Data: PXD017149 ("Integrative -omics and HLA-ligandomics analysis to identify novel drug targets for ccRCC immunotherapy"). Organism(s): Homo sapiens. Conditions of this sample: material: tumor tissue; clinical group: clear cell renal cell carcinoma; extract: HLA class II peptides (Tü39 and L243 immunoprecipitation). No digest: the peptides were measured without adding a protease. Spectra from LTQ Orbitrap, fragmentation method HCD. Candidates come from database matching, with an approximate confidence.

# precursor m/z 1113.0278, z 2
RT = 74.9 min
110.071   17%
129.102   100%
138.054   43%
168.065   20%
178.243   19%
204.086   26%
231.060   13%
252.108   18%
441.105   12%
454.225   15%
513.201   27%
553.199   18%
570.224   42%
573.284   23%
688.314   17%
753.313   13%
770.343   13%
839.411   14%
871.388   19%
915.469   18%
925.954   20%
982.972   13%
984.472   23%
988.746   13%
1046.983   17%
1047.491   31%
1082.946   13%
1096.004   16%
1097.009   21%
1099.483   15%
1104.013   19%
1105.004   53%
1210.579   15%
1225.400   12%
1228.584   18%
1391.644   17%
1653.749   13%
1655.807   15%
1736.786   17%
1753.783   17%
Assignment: DDLKTDFYKDLTSLGHNEN (probable, 90%)
Molecular formula: C96H145N25O36
Mass error: +5.7 ppm
Protein: Complement component C6 (C6, P13671)
Taxon: Homo sapiens
Assignments:
mz,ion
110.071,immonium H
231.060,b2
252.108,int(HN)
454.225,b4-H2O
513.201,y4
553.199,y5-NH3
570.224,y5
573.284,b5
688.314,b6
753.313,y7-NH3
770.343,y7
871.388,y8
984.472,y9
1046.983,b18 2+
1047.491,b18 2+ 13C
1099.483,y10
1104.013,precursor-H2O 2+
1210.579,y11-NH3
1655.807,b14
1736.786,y15-NH3
1753.783,y15